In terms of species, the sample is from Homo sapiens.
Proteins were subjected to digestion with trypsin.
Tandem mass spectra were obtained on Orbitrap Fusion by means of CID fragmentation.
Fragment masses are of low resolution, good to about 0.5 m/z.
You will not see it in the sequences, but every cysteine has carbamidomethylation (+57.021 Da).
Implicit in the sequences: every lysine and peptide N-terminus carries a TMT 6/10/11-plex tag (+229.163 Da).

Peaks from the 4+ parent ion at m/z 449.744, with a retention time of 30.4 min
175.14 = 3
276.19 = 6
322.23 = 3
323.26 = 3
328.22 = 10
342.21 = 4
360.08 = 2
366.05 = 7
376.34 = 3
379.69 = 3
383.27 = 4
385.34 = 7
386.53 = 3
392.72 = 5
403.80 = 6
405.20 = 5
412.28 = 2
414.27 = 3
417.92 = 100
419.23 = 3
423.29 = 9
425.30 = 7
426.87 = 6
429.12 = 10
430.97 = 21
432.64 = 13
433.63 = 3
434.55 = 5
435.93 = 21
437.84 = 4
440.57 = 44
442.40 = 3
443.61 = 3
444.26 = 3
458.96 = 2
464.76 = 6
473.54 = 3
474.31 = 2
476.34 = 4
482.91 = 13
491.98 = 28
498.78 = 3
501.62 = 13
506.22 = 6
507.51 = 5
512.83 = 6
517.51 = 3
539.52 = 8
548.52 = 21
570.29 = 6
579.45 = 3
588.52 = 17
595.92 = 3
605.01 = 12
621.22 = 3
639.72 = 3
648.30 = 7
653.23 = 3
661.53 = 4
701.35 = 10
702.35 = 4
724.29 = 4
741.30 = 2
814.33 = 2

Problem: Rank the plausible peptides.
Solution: LSASLLHSHDTETR (0.99)

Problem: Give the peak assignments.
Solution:
175.14 y1
276.19 y2
405.20 y3
423.29 y7(2+)
491.98 y8(2+)
328.22 y8(3+)
548.52 y9(2+)
605.01 y10(2+)
432.64 y11(3+)
701.35 b5
482.91 y8-18(2+)
539.52 y9-18(2+)
588.52 b4 or b9(2+)
702.35 b5 13C

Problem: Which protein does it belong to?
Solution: Guanine nucleotide-exchange factor SEC12 (PREB, Q9HCU5), residues 57 to 70.